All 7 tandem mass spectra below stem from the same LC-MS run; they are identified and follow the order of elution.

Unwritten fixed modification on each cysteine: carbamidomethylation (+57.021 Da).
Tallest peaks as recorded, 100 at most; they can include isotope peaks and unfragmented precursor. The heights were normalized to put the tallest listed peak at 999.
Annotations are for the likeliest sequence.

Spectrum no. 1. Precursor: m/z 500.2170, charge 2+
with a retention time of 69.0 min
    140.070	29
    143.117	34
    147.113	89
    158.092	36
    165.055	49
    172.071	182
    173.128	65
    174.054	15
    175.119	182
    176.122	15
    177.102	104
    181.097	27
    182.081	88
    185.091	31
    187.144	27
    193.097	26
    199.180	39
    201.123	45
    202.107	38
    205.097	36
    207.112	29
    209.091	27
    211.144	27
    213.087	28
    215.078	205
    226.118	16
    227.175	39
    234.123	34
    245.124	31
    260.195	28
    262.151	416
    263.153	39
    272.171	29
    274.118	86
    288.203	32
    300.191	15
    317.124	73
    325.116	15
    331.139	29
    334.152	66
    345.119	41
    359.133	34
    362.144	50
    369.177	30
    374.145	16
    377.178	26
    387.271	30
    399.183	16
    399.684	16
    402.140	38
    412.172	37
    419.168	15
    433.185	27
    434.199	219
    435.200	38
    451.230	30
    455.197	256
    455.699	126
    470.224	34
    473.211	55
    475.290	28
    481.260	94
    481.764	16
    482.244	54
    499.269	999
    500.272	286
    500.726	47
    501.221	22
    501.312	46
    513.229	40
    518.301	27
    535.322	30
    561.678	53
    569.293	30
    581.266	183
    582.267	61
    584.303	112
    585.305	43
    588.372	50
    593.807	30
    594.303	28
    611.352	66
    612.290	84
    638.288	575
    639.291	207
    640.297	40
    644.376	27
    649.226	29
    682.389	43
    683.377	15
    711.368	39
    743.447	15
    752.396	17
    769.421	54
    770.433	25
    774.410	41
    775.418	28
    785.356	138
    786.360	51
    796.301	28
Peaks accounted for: 175.119: y1, 262.151: y2, 377.178: y3, 434.199: y4, 581.266: y5, 638.288: y6, 785.356: y7, 215.078: b2, 362.144: b3, 419.168: b4, 158.092: y1-NH3, 245.124: y2-NH3, 209.091: y4-NH3 2+, 345.119: b3-NH3, 402.140: b4-NH3, 334.152: a3, 177.102: internal FG-CO, 205.097: internal FG, 176.122: y1 13C, 263.153: y2 13C, 435.200: y4 13C, 582.267: y5 13C, 639.291: y6 13C, 640.297: y6 13C2, 786.360: y7 13C
Candidates:
1) [Carbamyl]-GNFGFGDSR (confidence 0.99)
Error: -1.2 ppm | Matched intensity: 39% | Taxon: Homo sapiens

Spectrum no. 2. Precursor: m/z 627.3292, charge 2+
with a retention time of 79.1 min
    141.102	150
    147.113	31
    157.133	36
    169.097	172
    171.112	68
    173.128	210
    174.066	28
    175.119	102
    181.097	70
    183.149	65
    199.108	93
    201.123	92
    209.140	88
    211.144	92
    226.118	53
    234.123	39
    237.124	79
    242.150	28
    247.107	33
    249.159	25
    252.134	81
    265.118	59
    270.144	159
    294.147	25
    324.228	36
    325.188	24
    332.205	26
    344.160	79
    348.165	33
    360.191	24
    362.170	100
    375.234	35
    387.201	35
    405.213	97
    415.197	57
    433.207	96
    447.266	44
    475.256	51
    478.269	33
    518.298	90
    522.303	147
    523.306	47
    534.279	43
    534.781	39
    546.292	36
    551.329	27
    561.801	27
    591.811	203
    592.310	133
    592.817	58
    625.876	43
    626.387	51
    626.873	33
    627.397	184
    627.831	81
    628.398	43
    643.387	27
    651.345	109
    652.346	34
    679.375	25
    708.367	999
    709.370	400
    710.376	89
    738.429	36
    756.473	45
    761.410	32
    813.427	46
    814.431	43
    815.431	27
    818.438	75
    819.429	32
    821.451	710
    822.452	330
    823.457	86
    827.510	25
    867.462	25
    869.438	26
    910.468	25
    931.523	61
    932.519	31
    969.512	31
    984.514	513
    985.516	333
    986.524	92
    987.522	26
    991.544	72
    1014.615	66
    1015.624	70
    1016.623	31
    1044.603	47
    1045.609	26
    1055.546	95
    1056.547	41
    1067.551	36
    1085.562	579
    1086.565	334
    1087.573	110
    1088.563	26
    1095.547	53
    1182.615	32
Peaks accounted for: 175.119: y1, 375.234: y3, 522.303: y4, 651.345: y5, 708.367: y6, 821.451: y7, 984.514: y8, 1085.562: y9, 1182.615: y10, 591.811: y10 2+, 169.097: b2, 270.144: b3, 433.207: b4, 546.292: b5, 1067.551: y9-H2O, 534.279: y9-H2O 2+, 252.134: b3-H2O, 415.197: b4-H2O, 141.102: a2, 242.150: a3, 405.213: a4, 518.298: a5, 171.112: internal LG, 173.128: internal SL-CO, 181.097: internal PT-H2O, 199.108: internal PT, 201.123: internal SL, 237.124: internal TY-CO, 247.107: internal TY-H2O, 265.118: internal TY, 344.160: internal PTY-H2O, 362.170: internal PTY, 475.256: internal PTYL, 523.306: y4 13C, 534.781: y9-H2O 2+ 13C, 592.310: y10 2+ 13C, 592.817: y10 2+ 13C2, 652.346: y5 13C, 709.370: y6 13C, 710.376: y6 13C2, 822.452: y7 13C, 823.457: y7 13C2, 985.516: y8 13C, 986.524: y8 13C2, 987.522: y8 13C3, 1086.565: y9 13C, 1087.573: y9 13C2
Candidates:
1) APTYLGEFSLR (confidence 0.99)
Error: -1.1 ppm | Matched intensity: 76% | Taxon: Homo sapiens

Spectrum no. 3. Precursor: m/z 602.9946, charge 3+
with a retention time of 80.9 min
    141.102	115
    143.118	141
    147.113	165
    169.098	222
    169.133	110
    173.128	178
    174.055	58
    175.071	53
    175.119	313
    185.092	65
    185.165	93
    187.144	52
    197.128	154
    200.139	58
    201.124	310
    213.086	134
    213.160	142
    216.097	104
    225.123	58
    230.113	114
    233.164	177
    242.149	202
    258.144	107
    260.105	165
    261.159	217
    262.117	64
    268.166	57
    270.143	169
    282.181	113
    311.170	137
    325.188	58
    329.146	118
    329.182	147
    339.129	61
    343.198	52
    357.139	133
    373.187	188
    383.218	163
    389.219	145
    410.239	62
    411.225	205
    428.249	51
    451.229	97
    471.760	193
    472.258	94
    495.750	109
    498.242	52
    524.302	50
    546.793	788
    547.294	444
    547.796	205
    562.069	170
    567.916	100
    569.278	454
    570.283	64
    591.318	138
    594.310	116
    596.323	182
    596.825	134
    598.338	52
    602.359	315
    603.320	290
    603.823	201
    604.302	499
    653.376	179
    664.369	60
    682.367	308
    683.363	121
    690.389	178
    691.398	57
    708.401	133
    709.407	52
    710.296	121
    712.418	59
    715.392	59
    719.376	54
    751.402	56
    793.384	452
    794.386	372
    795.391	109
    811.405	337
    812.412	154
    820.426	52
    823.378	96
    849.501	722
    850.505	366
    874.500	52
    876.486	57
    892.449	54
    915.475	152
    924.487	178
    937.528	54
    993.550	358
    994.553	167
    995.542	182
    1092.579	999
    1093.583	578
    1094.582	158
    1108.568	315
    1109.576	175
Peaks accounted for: 175.119: y1, 383.218: y3, 498.242: y4, 569.278: y5, 682.367: y6, 811.405: y7, 924.487: y8, 995.542: y9, 1092.579: y10, 546.793: y10 2+, 596.323: y11 2+, 175.071: b2, 715.392: b7, 793.384: y7-H2O, 751.402: y14-H2O 2+, 270.143: b3-H2O, 1108.568: b11-NH3, 268.166: internal VPA, 282.181: internal PAL, 311.170: internal SIQ-H2O, 329.182: internal SIQ, 411.225: internal PALE, 428.249: internal QSIV, 547.294: y10 2+ 13C, 547.796: y10 2+ 13C2, 570.283: y5 13C, 596.825: y11 2+ 13C, 794.386: y7-H2O 13C, 795.391: y7-H2O 13C2, 812.412: y7 13C, 1093.583: y10 13C, 1094.582: y10 13C2, 1109.576: b11-NH3 13C
Candidates:
1) SSIQSIVPALEIAN[Deamidated]AHR (confidence 0.99)
Error: -0.9 ppm | Matched intensity: 46% | Taxon: Homo sapiens

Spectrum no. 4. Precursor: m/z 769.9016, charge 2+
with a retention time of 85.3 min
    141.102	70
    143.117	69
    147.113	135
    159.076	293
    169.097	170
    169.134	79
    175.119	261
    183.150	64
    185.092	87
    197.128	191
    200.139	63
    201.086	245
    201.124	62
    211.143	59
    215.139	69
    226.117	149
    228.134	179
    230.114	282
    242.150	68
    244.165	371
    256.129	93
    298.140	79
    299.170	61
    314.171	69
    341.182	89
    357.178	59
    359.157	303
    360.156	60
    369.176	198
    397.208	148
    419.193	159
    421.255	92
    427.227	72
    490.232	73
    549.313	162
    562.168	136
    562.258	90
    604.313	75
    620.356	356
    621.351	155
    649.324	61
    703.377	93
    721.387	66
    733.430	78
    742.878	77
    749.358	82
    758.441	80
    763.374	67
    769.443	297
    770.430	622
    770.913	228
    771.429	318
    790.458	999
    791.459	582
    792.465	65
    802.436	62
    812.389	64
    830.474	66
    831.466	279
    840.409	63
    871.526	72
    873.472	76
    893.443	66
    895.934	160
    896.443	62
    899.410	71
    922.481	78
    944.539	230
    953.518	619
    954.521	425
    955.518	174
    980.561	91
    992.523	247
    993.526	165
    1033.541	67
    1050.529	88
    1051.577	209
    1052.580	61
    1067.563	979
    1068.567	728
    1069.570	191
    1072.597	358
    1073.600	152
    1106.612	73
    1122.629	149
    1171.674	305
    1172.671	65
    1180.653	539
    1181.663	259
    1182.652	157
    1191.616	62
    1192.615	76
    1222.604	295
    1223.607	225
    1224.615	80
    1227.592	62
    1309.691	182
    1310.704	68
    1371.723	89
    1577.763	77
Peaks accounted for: 175.119: y1, 421.255: y3, 549.313: y4, 620.356: y5, 733.430: y6, 790.458: y7, 953.518: y8, 1067.563: y9, 1180.653: y10, 1309.691: y11, 159.076: b2, 230.114: b3, 359.157: b4, 749.358: b7, 1050.529: y9-NH3, 242.150: internal GLA, 314.171: internal AEL, 357.178: internal ELN, 791.459: y7 13C, 792.465: y7 13C2, 954.521: y8 13C, 955.518: y8 13C2, 1068.567: y9 13C, 1069.570: y9 13C2, 1181.663: y10 13C, 1310.704: y11 13C
Candidates:
1) SAAELNYGLAQFVR (confidence 0.99)
Error: -0.2 ppm | Matched intensity: 45% | Taxon: Homo sapiens

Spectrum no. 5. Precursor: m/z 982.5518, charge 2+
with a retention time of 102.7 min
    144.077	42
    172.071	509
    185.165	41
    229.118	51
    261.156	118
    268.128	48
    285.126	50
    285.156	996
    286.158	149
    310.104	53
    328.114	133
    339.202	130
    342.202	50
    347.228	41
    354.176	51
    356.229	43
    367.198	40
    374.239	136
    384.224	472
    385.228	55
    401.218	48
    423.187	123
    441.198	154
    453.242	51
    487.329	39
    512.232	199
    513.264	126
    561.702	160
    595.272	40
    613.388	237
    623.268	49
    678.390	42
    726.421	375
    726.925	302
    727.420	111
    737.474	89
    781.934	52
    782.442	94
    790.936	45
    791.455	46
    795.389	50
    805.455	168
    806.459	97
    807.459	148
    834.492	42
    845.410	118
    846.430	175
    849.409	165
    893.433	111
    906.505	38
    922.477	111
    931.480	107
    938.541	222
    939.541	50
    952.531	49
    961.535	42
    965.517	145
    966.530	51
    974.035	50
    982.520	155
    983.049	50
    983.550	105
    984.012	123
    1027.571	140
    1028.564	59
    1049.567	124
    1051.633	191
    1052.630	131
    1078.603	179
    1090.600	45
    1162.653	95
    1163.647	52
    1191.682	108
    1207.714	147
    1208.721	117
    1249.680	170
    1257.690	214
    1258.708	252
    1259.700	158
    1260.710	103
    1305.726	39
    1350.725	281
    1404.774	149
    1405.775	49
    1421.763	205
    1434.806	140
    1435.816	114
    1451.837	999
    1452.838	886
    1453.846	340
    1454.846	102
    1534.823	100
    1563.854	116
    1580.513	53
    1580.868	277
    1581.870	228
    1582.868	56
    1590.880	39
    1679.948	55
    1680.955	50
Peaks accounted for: 261.156: y2, 374.239: y3, 487.329: y4, 737.474: y6, 938.541: y8, 1051.633: y9, 1207.714: y11, 1451.837: y13, 726.421: y13 2+, 1580.868: y14, 790.936: y14 2+, 1679.948: y15, 172.071: b1, 285.156: b2, 384.224: b3, 513.264: b4, 1590.880: b14, 834.492: y7-NH3, 1434.806: y13-NH3, 1563.854: y14-NH3, 781.934: y14-H2O 2+, 268.128: b2-NH3, 367.198: b3-NH3, 144.077: a1, 356.229: a3, 974.035: prec-NH3 2+, 229.118: internal VE, 342.202: internal LVE, 401.218: internal PFGV, 286.158: b2 13C, 385.228: b3 13C, 726.925: y13 2+ 13C, 782.442: y14-H2O 2+ 13C, 939.541: y8 13C, 1052.630: y9 13C, 1208.721: y11 13C, 1435.816: y13-NH3 13C, 1452.838: y13 13C, 1453.846: y13 13C2, 1454.846: y13 13C3, 1581.870: y14 13C, 1582.868: y14 13C2, 1680.955: y15 13C
Candidates:
1) [Carbamyl]-QLVEPFGVISNHLILNK (confidence 0.99)
Error: -0.0 ppm | Matched intensity: 57% | Taxon: Homo sapiens

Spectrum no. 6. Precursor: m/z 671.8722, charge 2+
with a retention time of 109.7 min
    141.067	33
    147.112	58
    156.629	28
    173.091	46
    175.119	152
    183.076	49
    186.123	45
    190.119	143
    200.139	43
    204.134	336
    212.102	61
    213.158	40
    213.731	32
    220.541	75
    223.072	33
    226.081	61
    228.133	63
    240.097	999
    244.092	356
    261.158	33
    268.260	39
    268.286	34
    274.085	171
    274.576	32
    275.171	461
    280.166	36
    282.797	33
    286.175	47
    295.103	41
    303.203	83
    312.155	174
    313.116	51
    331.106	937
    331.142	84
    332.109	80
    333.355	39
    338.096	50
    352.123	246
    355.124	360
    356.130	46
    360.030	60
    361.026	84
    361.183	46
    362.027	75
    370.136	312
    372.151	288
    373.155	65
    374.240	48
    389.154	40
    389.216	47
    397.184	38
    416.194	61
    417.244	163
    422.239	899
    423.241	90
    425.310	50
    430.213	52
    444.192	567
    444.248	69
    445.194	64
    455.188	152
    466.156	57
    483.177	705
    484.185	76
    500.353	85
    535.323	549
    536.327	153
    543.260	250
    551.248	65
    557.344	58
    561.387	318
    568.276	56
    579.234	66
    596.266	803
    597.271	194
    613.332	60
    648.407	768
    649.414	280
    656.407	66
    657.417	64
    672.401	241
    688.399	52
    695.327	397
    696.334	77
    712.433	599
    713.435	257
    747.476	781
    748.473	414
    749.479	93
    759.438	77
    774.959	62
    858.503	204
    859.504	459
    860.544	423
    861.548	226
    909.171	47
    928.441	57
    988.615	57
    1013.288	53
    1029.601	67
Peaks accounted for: 147.112: y1, 204.134: y2, 275.171: y3, 422.239: y4, 535.323: y5, 648.407: y6, 747.476: y7, 374.240: y7 2+, 988.615: y9, 240.097: b2, 355.124: b3, 483.177: b4, 596.266: b5, 695.327: b6, 186.123: y2-H2O, 223.072: b2-NH3, 338.096: b3-NH3, 466.156: b4-NH3, 579.234: b5-NH3, 212.102: a2, 455.188: a4, 213.158: internal LV, 244.092: internal QD, 261.158: internal IF, 372.151: internal QDQ, 389.216: internal IFAG, 356.130: b3 13C, 373.155: internal QDQ 13C, 423.241: y4 13C, 484.185: b4 13C, 536.327: y5 13C, 597.271: b5 13C, 649.414: y6 13C, 696.334: b6 13C, 748.473: y7 13C, 749.479: y7 13C2
Candidates:
1) [Gln->pyro-Glu]-QQDQLVLIFAGK (confidence 0.99)
Error: +0.4 ppm | Matched intensity: 54% | Taxon: Homo sapiens

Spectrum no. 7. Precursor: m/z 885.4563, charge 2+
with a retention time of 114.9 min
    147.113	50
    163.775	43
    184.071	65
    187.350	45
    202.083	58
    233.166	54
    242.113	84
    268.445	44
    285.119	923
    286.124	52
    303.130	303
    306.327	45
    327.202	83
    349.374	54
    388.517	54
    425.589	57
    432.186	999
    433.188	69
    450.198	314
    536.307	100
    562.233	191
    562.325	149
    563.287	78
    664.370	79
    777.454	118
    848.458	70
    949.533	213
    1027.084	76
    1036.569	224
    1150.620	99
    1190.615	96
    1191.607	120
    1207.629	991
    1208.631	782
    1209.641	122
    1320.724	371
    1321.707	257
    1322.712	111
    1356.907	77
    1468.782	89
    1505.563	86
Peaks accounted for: 147.113: y1, 536.307: y4, 664.370: y5, 777.454: y6, 949.533: y8, 1036.569: y9, 1150.620: y10, 1207.629: y11, 1320.724: y12, 202.083: b2, 303.130: b3, 450.198: b4, 563.287: b5, 1190.615: y11-NH3, 184.071: b2-H2O, 285.119: b3-H2O, 432.186: b4-H2O, 286.124: b3-H2O 13C, 433.188: b4-H2O 13C, 1208.631: y11 13C, 1209.641: y11 13C2
Candidates:
1) [Carbamyl]-SATFIGNSTAIQELFK (confidence 0.99)
Error: -0.9 ppm | Matched intensity: 77%

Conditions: The sample is from Homo sapiens. The sample: strain: NB4; material: cells; medium: RPMI-1640; method: label-free nanoLC-MS/MS, Q Exactive, Top10 HCD. Fragmentation | HCD.